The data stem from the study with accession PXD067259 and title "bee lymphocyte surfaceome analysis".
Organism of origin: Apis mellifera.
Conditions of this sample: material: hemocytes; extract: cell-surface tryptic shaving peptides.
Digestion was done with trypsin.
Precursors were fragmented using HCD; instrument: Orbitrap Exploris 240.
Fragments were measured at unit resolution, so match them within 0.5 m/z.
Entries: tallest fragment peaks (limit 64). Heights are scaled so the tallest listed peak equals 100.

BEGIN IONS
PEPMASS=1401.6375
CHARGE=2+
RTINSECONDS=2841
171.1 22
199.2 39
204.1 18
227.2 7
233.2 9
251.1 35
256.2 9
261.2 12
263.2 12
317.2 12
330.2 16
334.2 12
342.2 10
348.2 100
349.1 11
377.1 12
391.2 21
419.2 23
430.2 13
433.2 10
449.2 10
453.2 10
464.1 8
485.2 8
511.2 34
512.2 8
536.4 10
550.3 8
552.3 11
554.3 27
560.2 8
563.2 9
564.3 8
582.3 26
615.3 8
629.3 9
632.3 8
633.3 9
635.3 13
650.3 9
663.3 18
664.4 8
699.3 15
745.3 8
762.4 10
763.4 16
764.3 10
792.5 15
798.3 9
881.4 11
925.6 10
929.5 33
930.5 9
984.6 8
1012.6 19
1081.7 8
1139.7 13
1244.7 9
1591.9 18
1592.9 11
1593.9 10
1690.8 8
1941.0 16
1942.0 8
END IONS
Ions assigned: 233.2 is y_2-H2O+, 251.1 is y_2+, 330.2 is y_3-H2O+, 348.2 is y_3+, 430.2 is b_4+, 511.2 is y_4+, 512.2 is y_4+ isotope, 560.2 is b_5-NH3+, 745.3 is b_7-H2O+, 763.4 is b_7+, 764.3 is b_7+ isotope, 929.5 is y_8+, 930.5 is y_8+ isotope, 1139.7 is y_10+, 1244.7 is y_22++, 1591.9 is y_14+, 1592.9 is y_14+ isotope, 1690.8 is y_15+, 1941.0 is y_17+, 1942.0 is y_17+ isotope
Call: LSNDM[Oxidation]GEVSYVSLDHPIPTGYYPTM
Estimated confidence: very likely, 90%
Close rivals: none close
Formula: C124H184N28O42S2
Precursor error: +1.4 ppm
Bonds covered: 11 of 24
Protein: Hexamerin 70b (Hex70b, Q6J4Q1)
Species: Apis mellifera